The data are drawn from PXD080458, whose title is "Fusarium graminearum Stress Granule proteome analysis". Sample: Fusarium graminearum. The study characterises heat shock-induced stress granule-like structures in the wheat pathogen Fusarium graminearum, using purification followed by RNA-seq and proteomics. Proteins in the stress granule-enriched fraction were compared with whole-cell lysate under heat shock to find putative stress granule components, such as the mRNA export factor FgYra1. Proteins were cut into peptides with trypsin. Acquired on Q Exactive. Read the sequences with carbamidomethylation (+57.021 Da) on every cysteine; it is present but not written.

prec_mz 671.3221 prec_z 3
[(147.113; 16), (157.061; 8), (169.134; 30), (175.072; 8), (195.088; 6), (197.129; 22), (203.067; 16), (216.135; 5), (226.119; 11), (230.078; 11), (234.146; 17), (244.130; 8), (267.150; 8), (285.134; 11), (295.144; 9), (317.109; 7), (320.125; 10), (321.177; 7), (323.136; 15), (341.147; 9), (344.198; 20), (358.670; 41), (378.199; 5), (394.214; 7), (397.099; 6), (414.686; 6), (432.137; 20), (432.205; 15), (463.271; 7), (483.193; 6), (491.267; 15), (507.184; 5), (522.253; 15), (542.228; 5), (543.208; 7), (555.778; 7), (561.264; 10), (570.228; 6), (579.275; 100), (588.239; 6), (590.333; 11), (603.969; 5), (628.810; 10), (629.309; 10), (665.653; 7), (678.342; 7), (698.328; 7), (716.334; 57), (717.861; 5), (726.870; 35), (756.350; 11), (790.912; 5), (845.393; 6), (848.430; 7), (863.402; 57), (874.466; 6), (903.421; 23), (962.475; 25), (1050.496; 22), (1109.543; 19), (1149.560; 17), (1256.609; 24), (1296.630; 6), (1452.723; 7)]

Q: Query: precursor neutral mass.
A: 2010.944 Da, i.e. (m/z − 1.00728) × 3.

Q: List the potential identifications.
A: SDNDKPVFFVFHGGSGSSK
Chance of being right: 99%

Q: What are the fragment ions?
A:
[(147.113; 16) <y1+>, (157.061; 8) <unassigned>, (169.134; 30) <internal PV-CO>, (175.072; 8) <a2+>, (195.088; 6) <internal HG>, (197.129; 22) <internal PV>, (203.067; 16) <b2+>, (216.135; 5) <y2-H2O+>, (226.119; 11) <unassigned>, (230.078; 11) <internal DN>, (234.146; 17) <y2+>, (244.130; 8) <internal DK>, (267.150; 8) <internal FF-CO>, (285.134; 11) <internal FH>, (295.144; 9) <internal FF>, (317.109; 7) <b3+>, (320.125; 10) <unassigned>, (321.177; 7) <y3+>, (323.136; 15) <unassigned>, (341.147; 9) <unassigned>, (344.198; 20) <internal PVF>, (358.670; 41) <y8++>, (378.199; 5) <y4+>, (394.214; 7) <internal VFF>, (397.099; 6) <unassigned>, (414.686; 6) <unassigned>, (432.137; 20) <b4+>, (432.205; 15) <y9++>, (463.271; 7) <unassigned>, (483.193; 6) <unassigned>, (491.267; 15) <internal PVFF>, (507.184; 5) <unassigned>, (522.253; 15) <y6+>, (542.228; 5) <b5-H2O+>, (543.208; 7) <b5-NH3+>, (555.778; 7) <unassigned>, (561.264; 10) <y7-H2O+>, (570.228; 6) <unassigned>, (579.275; 100) <y7+>, (588.239; 6) <unassigned>, (590.333; 11) <internal PVFFV>, (603.969; 5) <y17+++>, (628.810; 10) <y12++>, (629.309; 10) <y12++ iso1>, (665.653; 7) <precursor-NH3+++>, (678.342; 7) <y13++>, (698.328; 7) <y8-H2O+>, (716.334; 57) <y8+>, (717.861; 5) <y14-H2O++>, (726.870; 35) <y14++>, (756.350; 11) <b7+>, (790.912; 5) <y15++>, (845.393; 6) <y9-H2O+>, (848.430; 7) <y16++>, (863.402; 57) <y9+>, (874.466; 6) <unassigned>, (903.421; 23) <b8+>, (962.475; 25) <y10+>, (1050.496; 22) <b9+>, (1109.543; 19) <y11+>, (1149.560; 17) <b10+>, (1256.609; 24) <y12+>, (1296.630; 6) <b11+>, (1452.723; 7) <y14+>]